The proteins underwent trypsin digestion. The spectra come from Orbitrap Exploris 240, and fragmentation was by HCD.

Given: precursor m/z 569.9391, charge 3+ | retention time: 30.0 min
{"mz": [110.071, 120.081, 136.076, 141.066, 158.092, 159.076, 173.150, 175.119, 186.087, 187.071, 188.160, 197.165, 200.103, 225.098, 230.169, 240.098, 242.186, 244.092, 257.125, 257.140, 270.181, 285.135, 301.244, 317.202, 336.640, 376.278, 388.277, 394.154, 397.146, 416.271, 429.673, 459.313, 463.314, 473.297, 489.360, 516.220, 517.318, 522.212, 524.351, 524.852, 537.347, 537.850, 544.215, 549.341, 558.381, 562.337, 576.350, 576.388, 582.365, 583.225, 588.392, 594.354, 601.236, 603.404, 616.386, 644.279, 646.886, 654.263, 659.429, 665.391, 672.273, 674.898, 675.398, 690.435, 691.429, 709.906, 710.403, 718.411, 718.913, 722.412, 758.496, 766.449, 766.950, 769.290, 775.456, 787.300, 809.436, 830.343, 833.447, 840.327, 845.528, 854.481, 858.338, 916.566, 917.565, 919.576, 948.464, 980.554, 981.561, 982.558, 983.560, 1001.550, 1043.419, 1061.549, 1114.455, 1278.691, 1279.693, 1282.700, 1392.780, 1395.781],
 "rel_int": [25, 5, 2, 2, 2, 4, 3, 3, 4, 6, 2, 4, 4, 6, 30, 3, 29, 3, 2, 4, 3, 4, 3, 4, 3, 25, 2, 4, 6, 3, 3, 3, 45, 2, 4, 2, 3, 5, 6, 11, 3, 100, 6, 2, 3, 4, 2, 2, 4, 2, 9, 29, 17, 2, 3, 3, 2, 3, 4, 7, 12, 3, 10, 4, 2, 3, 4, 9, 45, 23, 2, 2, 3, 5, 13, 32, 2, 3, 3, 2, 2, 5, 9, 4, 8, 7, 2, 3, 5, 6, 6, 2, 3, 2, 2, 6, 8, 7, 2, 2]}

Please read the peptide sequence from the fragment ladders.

For the precursor at m/z 569.9391 in charge state 3+, the neutral mass is 1706.795 Da.

y ions in order from the C-terminus, measured from water plus a proton (19.018):
y1 376.278: +357.260 = K(+229.16)
y3 594.354: +218.076 = a gap that fits A + M(+15.99), or M + S (order open)
y4 665.391: +71.037 = A
y5 722.412: +57.021 = G
Subtract the last y ion from the whole peptide (MH+): 985.39 = unidentified residues

b series, N-terminal end first, starting from the mass of a proton (1.007):
b2 225.098: +224.091 = a gap that fits H + S (order open)
b4 397.146: +172.048 = a gap that fits D + G (order open)
b5 544.215: +147.069 = F
b6 601.236: +57.021 = G
b7 672.273: +71.037 = A
b8 787.300: +115.027 = D
b9 858.338: +71.038 = A
b11 1043.419: +185.081 = a gap that fits A + N, or G + Q (order open)
b12 1114.455: +71.036 = A
Delta (MH+ - H2O - last b): 575.34 = unidentified residues

Given the precursor mass, the b ion at 858.338 and the y ion at 722.412 break bonds that are 128.06 apart: Q

Result: [224.091 Da][172.048 Da]FGADAQGA[218.076 Da]K[+229.1629], incomplete where a mass is shown.

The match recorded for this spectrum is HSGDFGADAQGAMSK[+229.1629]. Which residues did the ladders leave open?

- HS: calculated 224.091, observed 224.091
- GD: calculated 172.048, observed 172.048
- MS: calculated 218.073, observed 218.076
Peptide mass: 1706.789 Da (calculated).

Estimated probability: 99%
Annotation: 110.071 Imm-H, 120.081 Imm-F, 225.098 b2, 230.169 tag ion, 244.092 int(GAD), 257.125 int(AQG), 336.640 b7^2, 376.278 y1, 394.154 b8^2, 397.146 b4, 429.673 b9^2, 516.220 a5, 522.212 b11^2, 544.215 b5, 583.225 b6-H2O, 594.354 y3, 601.236 b6, 644.279 a7, 654.263 b7-H2O, 665.391 y4, 672.273 b7, 722.412 y5, 769.290 b8-H2O, 787.300 b8, 830.343 a9, 833.447 y6-NH3, 840.327 b9-H2O, 858.338 b9, 1043.419 b11, 1114.455 b12